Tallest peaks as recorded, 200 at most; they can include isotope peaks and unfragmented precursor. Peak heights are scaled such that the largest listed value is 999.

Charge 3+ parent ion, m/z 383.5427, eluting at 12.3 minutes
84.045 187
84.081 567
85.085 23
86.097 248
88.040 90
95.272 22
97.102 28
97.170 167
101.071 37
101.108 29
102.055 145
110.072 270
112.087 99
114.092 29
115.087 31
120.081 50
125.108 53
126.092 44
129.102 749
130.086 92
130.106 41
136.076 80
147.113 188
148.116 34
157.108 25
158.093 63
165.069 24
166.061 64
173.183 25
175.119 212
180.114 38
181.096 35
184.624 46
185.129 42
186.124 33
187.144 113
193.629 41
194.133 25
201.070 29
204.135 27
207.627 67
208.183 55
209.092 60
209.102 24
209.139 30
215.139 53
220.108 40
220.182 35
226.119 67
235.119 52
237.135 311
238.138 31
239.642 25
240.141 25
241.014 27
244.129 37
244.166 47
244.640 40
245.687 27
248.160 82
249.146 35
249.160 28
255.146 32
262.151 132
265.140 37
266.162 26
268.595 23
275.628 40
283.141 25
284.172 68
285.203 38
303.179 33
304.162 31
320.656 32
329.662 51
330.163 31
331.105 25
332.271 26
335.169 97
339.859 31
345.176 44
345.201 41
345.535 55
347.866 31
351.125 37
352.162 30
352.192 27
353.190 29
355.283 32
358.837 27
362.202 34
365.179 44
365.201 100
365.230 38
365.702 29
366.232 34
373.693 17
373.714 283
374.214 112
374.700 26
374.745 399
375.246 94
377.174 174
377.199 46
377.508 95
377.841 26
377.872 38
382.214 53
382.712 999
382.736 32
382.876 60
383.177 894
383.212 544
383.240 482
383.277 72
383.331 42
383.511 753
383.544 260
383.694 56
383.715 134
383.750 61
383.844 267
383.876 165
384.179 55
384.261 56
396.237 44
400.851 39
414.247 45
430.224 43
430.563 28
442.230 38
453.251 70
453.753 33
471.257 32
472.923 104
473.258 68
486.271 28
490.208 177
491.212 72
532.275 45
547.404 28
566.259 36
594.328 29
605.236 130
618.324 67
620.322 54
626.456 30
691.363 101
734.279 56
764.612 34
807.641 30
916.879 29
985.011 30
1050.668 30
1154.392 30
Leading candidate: DKTIADKETK
Confidence: highly likely, 90%
PTMs: none; Chemical formula: C48H85N13O19; Monoisotopic mass: 1147.6085 Da; Precursor error: -1.9 ppm; Backbone bonds with an ion: 8 of 9; Measured neutral mass: 1147.606 Da; Stretches of unproven order: D6-K7
Peak labels: 147.113 -> y1+ +K, 248.160 -> y2+ +T, 377.199 -> y3+ +E, 620.322 -> y5+ +DK, 691.363 -> y6+ +A, 453.251 -> y8++ +TI, 345.201 -> y9+++ +K, 244.129 -> b2+ +DK, 345.176 -> b3+ +T, 129.102 -> y1-H2O+, 130.086 -> y1-NH3+, 244.640 -> y4-NH3++, 226.119 -> b2-H2O+, 442.230 -> b8-H2O++, 88.040 -> a1+, 377.872 -> parent-NH3+++, 383.544 -> parent+++, 84.045 -> immonium E-H2O, 84.081 -> immonium K-NH3, 86.097 -> immonium L/I, 101.108 -> immonium K, 102.055 -> immonium E, 85.085 -> immonium K-NH3 M+1, 130.106 -> y1-H2O+ M+1, 148.116 -> y1+ M+1, 453.753 -> y8++ M+1

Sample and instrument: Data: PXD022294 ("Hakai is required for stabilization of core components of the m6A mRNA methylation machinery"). Sample source (organism): Drosophila melanogaster. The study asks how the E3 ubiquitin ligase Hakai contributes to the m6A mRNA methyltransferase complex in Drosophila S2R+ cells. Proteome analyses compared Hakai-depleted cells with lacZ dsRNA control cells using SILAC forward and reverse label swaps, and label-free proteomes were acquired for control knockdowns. The sample: strain: S2R+; material: cells; genotype: control knockdown (lacZ dsRNA). Peptides were produced with trypsin as the protease. Spectra were recorded on Q Exactive Plus using HCD fragmentation.